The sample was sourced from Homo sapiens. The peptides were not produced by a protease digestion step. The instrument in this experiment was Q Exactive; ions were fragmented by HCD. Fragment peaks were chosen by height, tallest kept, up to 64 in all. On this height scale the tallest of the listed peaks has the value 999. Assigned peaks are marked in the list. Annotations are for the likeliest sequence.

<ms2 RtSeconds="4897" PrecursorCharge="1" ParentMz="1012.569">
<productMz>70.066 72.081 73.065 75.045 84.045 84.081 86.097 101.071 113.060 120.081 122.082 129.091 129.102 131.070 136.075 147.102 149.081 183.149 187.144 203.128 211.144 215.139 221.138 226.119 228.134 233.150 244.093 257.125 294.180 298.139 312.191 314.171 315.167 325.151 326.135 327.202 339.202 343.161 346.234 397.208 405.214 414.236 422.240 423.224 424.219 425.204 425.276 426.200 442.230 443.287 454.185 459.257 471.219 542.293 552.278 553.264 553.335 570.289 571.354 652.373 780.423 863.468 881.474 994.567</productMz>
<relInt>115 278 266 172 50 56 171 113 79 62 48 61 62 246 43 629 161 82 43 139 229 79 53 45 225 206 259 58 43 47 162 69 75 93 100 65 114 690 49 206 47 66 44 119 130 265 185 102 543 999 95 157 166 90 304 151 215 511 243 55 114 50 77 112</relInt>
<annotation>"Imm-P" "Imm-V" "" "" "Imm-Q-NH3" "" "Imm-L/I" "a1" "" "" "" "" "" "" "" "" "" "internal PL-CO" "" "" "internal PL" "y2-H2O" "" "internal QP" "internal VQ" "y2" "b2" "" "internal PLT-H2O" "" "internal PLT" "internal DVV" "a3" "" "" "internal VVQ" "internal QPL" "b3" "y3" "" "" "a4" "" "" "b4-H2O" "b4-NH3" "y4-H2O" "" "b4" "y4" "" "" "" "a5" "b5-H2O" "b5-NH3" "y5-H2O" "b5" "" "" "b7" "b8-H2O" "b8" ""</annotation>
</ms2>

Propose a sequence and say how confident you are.
- QDVVQPLTL (prob. 0.99)

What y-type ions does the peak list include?
y2, y3 and y4.

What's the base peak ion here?
What appears at m/z 443.287 is y4, namely the last 4 residues (PLTL), charge 1+.

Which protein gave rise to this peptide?
Lipid droplet-regulating VLDL assembly factor AUP1 (AUP1, Q9Y679), residues 182 to 190.